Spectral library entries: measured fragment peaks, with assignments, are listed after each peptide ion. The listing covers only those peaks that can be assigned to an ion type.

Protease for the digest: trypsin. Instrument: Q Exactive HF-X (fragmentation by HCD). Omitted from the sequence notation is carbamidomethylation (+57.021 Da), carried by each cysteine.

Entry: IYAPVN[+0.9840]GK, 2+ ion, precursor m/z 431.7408
  Ion at 129.104, int. 68 <y1-H2O>
  Ion at 130.088, int. 25 <y1-NH3>
  Ion at 136.078, int. 83 <immonium Y>
  Ion at 147.115, int. 60 <y1>
  Ion at 204.137, int. 30 <y2>
  Ion at 249.163, int. 100 <a2>
  Ion at 258.149, int. 9 <y5++>
  Ion at 277.158, int. 43 <b2>
  Ion at 312.160, int. 25 <int. PVN[+0.9840]>
  Ion at 319.165, int. 36 <y3>
  Ion at 383.197, int. 14 <int. APVN[+0.9840]>
  Ion at 515.289, int. 74 <y5>
  Ion at 586.329, int. 89 <y6>
  Ion at 749.394, int. 40 <y7>
Estimated probability: 99%

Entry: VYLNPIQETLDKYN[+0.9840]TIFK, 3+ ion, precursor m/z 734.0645
  Ion at 120.083, int. 22 <immonium F>
  Ion at 129.104, int. 17 <y1-H2O>
  Ion at 136.078, int. 100 <immonium Y>
  Ion at 147.115, int. 14 <y1>
  Ion at 215.142, int. 15 <int. TL>
  Ion at 228.138, int. 17 <int. LN>
  Ion at 235.147, int. 96 <a2>
  Ion at 263.142, int. 80 <b2>
  Ion at 294.185, int. 22 <y2>
  Ion at 325.190, int. 12 <int. LNP>
  Ion at 339.207, int. 12 <int. PIQ>
  Ion at 376.228, int. 9 <b3>
  Ion at 508.319, int. 20 <y4>
  Ion at 623.351, int. 9 <y5>
  Ion at 750.886, int. 10 <y12++>
  Ion at 786.419, int. 8 <y6>
  Ion at 855.961, int. 54 <y14++>
  Ion at 888.950, int. 25 <b15-NH3++>
  Ion at 912.984, int. 24 <y15++>
  Ion at 914.505, int. 10 <y7>
  Ion at 969.530, int. 20 <y16++>
  Ion at 1029.547, int. 6 <y8>
  Ion at 1243.677, int. 9 <y10>
  Ion at 1372.729, int. 7 <y11>
Estimated probability: 99%

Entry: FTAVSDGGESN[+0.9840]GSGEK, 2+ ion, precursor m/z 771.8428
  Ion at 120.083, int. 16 <immonium F>
  Ion at 129.104, int. 7 <y1-H2O>
  Ion at 143.120, int. 11 <int. AV-CO>
  Ion at 147.115, int. 8 <y1>
  Ion at 171.115, int. 9 <int. AV>
  Ion at 173.094, int. 6 <int. TA>
  Ion at 221.131, int. 28 <a2>
  Ion at 231.117, int. 39 <b2-H2O>
  Ion at 249.126, int. 22 <b2>
  Ion at 272.164, int. 7 <int. TAV>
  Ion at 302.154, int. 89 <b3-H2O>
  Ion at 320.165, int. 42 <b3>
  Ion at 333.179, int. 6 <y3>
  Ion at 391.239, int. 24 <a4>
  Ion at 419.234, int. 12 <b4>
  Ion at 420.216, int. 6 <y4>
  Ion at 477.238, int. 28 <y5>
  Ion at 592.263, int. 20 <y6>
  Ion at 679.300, int. 23 <y7>
  Ion at 762.843, int. 5 <p-H2O++>
  Ion at 865.355, int. 10 <y9>
  Ion at 922.388, int. 33 <y10>
  Ion at 1037.415, int. 36 <y11>
  Ion at 1106.434, int. 8 <b12-NH3>
  Ion at 1124.447, int. 100 <y12>
  Ion at 1223.515, int. 24 <y13>
  Ion at 1294.554, int. 21 <y14>
Estimated probability: 99%

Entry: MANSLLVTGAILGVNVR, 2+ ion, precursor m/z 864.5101
  Ion at 104.055, int. 12 <immonium M>
  Ion at 143.120, int. 10 <int. LG-CO>
  Ion at 171.115, int. 8 <int. LG>
  Ion at 173.132, int. 6 <int. SL-CO>
  Ion at 175.091, int. 7 <a2>
  Ion at 175.122, int. 14 <y1>
  Ion at 185.167, int. 6 <int. LV-CO>
  Ion at 201.127, int. 7 <int. SL>
  Ion at 213.162, int. 6 <int. LV>
  Ion at 274.191, int. 5 <y2>
  Ion at 314.212, int. 6 <int. SLL>
  Ion at 315.169, int. 12 <int. NSL>
  Ion at 317.133, int. 12 <b3>
  Ion at 386.155, int. 12 <b4-H2O>
  Ion at 386.207, int. 7 <int. ANSL>
  Ion at 388.237, int. 11 <y3>
  Ion at 404.166, int. 14 <b4>
  Ion at 428.256, int. 6 <int. NSLL>
  Ion at 487.308, int. 6 <y4>
  Ion at 489.257, int. 11 <a5>
  Ion at 499.239, int. 9 <b5-H2O>
  Ion at 500.229, int. 7 <b5-NH3>
  Ion at 517.250, int. 16 <b5>
  Ion at 544.327, int. 30 <y5>
  Ion at 613.312, int. 14 <b6-NH3>
  Ion at 630.337, int. 11 <b6>
  Ion at 657.421, int. 22 <y6>
  Ion at 712.378, int. 7 <b7-NH3>
  Ion at 770.495, int. 11 <y7>
  Ion at 841.533, int. 14 <y8>
  Ion at 898.558, int. 58 <y9>
  Ion at 958.507, int. 9 <b10>
  Ion at 999.609, int. 100 <y10>
  Ion at 1098.680, int. 72 <y11>
  Ion at 1211.763, int. 56 <y12>
  Ion at 1324.849, int. 7 <y13>
Estimated probability: 99%